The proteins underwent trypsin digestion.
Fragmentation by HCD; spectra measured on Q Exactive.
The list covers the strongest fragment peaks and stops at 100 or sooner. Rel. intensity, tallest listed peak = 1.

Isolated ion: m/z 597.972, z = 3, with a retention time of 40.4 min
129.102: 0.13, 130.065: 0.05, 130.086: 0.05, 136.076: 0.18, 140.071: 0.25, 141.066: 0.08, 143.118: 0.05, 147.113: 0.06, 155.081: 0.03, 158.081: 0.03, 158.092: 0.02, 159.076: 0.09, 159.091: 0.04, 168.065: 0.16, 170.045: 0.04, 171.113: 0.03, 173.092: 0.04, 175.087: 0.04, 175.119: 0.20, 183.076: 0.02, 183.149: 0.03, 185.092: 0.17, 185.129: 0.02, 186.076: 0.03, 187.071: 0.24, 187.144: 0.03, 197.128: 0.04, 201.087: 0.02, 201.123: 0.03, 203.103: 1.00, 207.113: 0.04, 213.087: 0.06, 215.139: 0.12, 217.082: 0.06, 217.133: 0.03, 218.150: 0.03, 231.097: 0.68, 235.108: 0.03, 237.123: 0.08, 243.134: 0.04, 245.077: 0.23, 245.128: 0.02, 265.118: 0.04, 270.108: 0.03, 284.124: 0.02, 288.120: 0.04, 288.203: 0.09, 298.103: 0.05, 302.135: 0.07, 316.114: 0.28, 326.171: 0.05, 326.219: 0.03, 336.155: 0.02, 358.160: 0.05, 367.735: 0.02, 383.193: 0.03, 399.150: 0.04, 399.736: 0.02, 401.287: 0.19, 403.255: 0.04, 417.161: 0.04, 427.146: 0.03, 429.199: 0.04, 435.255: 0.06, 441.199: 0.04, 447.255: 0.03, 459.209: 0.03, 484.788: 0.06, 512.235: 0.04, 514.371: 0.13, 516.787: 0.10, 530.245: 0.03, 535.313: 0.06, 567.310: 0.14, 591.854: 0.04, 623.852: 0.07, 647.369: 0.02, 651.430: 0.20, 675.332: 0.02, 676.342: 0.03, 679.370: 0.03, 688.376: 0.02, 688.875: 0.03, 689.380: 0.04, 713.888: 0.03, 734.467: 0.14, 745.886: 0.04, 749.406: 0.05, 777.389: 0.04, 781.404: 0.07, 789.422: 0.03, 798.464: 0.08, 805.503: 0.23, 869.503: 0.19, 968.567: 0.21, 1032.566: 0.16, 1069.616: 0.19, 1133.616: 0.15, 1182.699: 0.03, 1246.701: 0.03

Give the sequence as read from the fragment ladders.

For the precursor at m/z 597.972 in charge state 3+, the neutral mass is 1790.894 Da.

The y ladder begins at 19.018 (water plus a proton) and is read from the C-terminus:
y1 175.119: +156.101 = R
y2 288.203: +113.084 = L/I
y3 401.287: +113.084 = L/I
y4 514.371: +113.084 = L/I
y5 651.430: +137.059 = H
y6 798.464: +147.034 = M(+15.99)
y7 869.503: +71.039 = A
y8 1032.566: +163.063 = Y
y9 1133.616: +101.050 = T
y10 1246.701: +113.085 = L/I
Gap between the last y ion and the whole peptide (MH+): 545.20 = unidentified residues

b series | from N-terminus | start H+ (1.007):
b2 231.097: +230.090 = a gap, perhaps E + T, or M + V
b3 302.135: +71.038 = A
b4 417.161: +115.026 = D

Given the precursor mass, the b ion at 417.161 and the y ion at 1246.701 break bonds that are 129.05 apart: E

So far the sequence reads [230.090 Da]ADELTYAM(ox)HLLLR, with masses in place of the unread parts. Leu and Ile weigh the same, so both are written L.

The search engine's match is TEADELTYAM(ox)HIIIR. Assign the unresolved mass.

Gap 230.090 -> TE (230.090)
Its calculated mass is 1790.887 Da, and the precursor gives 1790.894.

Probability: 99%
Labelled peaks:
y1: 175.119
y2: 288.203
y3: 401.287
y4: 514.371
y5: 651.430
y5(2+): 326.219
y6: 798.464
y6(2+): 399.736
y7: 869.503
y7(2+): 435.255
y8: 1032.566
y8(2+): 516.787
y9: 1133.616
y9(2+): 567.310
y10: 1246.701
y10(2+): 623.852
y11(2+): 688.376
y12(2+): 745.886
y13(2+): 781.404
b2: 231.097
b3: 302.135
b4: 417.161
y1-17: 158.092
y6-64: 734.467
y6-64(2+): 367.735
y7-64: 805.503
y7-64(2+): 403.255
y8-64: 968.567
y8-64(2+): 484.788
y9-64: 1069.616
y9-64(2+): 535.313
y10-64: 1182.699
y10-64(2+): 591.854
y11-18(2+): 679.370
y12-64(2+): 713.888
y13-64(2+): 749.406
b2-18: 213.087
b3-18: 284.124
b4-18: 399.150
a2: 203.103
internal AD-28: 159.076
internal EA-28: 173.092
internal EA-18: 183.076
internal AD: 187.071
internal LT-28: 187.144
internal LT-18: 197.128
internal EA: 201.087
internal YA-28: 207.113
internal LT: 215.139
internal DE-28: 217.082
internal YA: 235.108
internal TY-28: 237.123
internal EL: 243.134
internal DE: 245.077
internal TY: 265.118
internal EAD-18: 298.103
internal EAD: 316.114
internal TYA: 336.155
internal DEL: 358.160
internal ADEL: 429.199
internal DELT: 459.209
Imm-Y: 136.076
y11(2+)+i: 688.875
y11(2+)+2i: 689.380